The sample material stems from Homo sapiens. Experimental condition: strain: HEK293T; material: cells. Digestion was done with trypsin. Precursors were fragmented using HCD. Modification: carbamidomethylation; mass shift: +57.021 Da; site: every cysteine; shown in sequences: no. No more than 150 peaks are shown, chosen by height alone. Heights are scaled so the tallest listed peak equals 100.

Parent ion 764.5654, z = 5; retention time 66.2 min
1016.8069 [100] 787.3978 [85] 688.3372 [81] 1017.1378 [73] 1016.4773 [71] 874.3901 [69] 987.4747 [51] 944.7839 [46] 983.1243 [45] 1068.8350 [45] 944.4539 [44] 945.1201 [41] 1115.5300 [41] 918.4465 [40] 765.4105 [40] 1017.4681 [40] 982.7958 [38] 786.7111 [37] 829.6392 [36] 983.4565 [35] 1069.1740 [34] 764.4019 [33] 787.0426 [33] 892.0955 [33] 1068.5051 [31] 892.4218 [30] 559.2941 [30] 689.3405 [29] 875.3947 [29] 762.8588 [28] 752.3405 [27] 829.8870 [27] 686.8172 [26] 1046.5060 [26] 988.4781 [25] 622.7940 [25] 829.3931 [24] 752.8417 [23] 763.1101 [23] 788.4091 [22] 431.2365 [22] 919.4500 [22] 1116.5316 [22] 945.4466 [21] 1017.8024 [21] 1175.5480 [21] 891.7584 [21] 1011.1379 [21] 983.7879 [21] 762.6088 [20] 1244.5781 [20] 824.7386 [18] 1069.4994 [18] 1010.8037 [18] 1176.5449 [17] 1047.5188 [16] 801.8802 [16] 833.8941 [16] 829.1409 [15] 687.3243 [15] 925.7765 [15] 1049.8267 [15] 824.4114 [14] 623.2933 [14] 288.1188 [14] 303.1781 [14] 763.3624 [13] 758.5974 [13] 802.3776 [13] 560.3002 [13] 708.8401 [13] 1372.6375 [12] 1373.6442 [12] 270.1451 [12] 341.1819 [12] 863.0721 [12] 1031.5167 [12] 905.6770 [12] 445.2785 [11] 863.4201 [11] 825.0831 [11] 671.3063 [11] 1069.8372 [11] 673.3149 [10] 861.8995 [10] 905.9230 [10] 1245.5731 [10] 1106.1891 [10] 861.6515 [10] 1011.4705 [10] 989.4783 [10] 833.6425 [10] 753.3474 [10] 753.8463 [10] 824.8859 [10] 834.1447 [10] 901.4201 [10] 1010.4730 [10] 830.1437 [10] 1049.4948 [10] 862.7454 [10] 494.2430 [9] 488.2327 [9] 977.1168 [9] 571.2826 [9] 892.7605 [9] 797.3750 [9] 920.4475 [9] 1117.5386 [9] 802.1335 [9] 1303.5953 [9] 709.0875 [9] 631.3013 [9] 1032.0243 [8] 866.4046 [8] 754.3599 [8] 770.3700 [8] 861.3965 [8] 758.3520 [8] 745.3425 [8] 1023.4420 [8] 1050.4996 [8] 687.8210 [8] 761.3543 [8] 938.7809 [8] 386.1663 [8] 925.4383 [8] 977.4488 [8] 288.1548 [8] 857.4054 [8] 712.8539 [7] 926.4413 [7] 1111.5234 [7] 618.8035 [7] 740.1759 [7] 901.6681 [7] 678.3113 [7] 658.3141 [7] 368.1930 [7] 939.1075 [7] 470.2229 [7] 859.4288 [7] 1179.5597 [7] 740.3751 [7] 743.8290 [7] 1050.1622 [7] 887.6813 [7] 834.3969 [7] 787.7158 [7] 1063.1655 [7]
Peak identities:
| m/z | ion |
|---|---|
| 445.2785 | y4 |
| 368.1930 | y10(3+) |
| 754.3599 | y20(3+) |
| 1179.5597 | y21(2+) |
| 786.7111 | y21(3+) |
| 824.4114 | y22(3+) |
| 862.7454 | y23(3+) |
| 891.7584 | y24(3+) |
| 925.4383 | y25(3+) |
| 944.4539 | y26(3+) |
| 982.7958 | y27(3+) |
| 1016.4773 | y28(3+) |
| 1049.4948 | y29(3+) |
| 1068.5051 | y30(3+) |
| 288.1548 | b3 |
| 488.2327 | b5 |
| 673.3149 | b7 |
| 1244.5781 | b24(2+) |
| 270.1451 | b3-18 |
| 341.1819 | b4-18 |
| 470.2229 | b5-18 |
| 288.1188 | int. SAE |
| 386.1663 | int. AEQG |
| 787.0426 | y21(3+) M+1 |
| 824.7386 | y22(3+) M+1 |
| 863.0721 | y23(3+) M+1 |
| 892.0955 | y24(3+) M+1 |
| 925.7765 | y25(3+) M+1 |
| 944.7839 | y26(3+) M+1 |
| 945.1201 | y26(3+) M+2 |
| 945.4466 | y26(3+) M+3 |
| 983.1243 | y27(3+) M+1 |
| 983.4565 | y27(3+) M+2 |
| 983.7879 | y27(3+) M+3 |
| 1016.8069 | y28(3+) M+1 |
| 1017.1378 | y28(3+) M+2 |
| 1017.4681 | y28(3+) M+3 |
| 1049.8267 | y29(3+) M+1 |
| 1050.1622 | y29(3+) M+2 |
| 1050.4996 | y29(3+) M+3 |
| 1068.8350 | y30(3+) M+1 |
| 1069.1740 | y30(3+) M+2 |
| 1069.4994 | y30(3+) M+3 |
Sequences that fit:
* SLSAEQGVTDGTSDIPERGNTDKEDNAEDKVDGLQK	0.90
Modified residues: none; Molecular formula: C154H252N46O67; Intensity explained: 38%; Bond coverage: 16 of 35; Protein match: Chromodomain-helicase-DNA-binding protein 6 (CHD6, Q8TD26); Protein positions: 1319-1354; Species: Homo sapiens; Precursor neutral mass: 3817.791 Da; Order not shown by the fragments: S1-S3, A4-E5, E17-E24, D25-N26, A27-D32, G33-K36
Probable co-eluting peptide: RLDGESSELQEQMVEQQQR/3 at m/z 764.03, with y2 303.1781, y3 431.2365, y4 559.2941, b5 571.2826, b6 658.3141, y5 688.3372, b7 745.3425, b8 874.3901, y7 918.4465, b9 987.4747, y8 1046.5060, b10 1115.5300, y9 1175.5480, b12 1372.6375